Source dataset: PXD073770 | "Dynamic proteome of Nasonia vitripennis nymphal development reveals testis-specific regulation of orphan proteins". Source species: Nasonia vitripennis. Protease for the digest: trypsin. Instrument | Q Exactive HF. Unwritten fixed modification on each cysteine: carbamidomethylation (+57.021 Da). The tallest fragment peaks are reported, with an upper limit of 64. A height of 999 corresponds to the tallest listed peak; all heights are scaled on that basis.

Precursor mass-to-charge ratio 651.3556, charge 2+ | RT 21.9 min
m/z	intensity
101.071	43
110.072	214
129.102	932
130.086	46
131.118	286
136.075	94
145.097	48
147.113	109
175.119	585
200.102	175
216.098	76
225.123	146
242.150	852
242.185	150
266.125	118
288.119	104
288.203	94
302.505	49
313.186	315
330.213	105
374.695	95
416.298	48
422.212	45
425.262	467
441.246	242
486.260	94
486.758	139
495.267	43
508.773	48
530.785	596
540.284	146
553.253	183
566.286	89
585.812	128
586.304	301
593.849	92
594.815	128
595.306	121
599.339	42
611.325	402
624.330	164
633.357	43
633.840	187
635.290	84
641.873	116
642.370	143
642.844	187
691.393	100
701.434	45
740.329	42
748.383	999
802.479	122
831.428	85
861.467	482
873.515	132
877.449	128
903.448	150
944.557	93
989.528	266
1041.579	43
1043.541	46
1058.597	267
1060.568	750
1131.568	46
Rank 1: LQAQIHADHLR (prob. 0.99)
Mods: none
Calculated monoisotopic mass: 1300.7000 Da
Error: -2.6 ppm
Matched intensity: 64%
Bonds covered: 10 of 10
Protein's organism: Nasonia vitripennis
Observed mass: 1300.697 Da
Stretches of unproven order: none
Peaks accounted for: y6+ = 748.38 | b2+ = 242.15 | y9+ = 1060.57 | y9++ = 530.79 | y1+ = 175.12 | y7+ = 861.47 | y3+ = 425.26 | y5+ = 611.33 | b3+ = 313.19 | y10-NH3++ = 586.30 | y8+ = 989.53 | b4+ = 441.25 | Imm-H = 110.07 | p-NH3++ = 642.84 | int(QA) = 200.10 | y4+ = 540.28 | b2-NH3+ = 225.12 | y8-NH3++ = 486.76 | y10-H2O++ = 585.81 | y10++ = 594.82 | b8+ = 877.45 | b6+ = 691.39 | y6++ = 374.70 | y2+ = 288.20 | y8-H2O++ = 486.26 | y9-NH3+ = 1043.54 | Imm-Q = 101.07 | y8++ = 495.27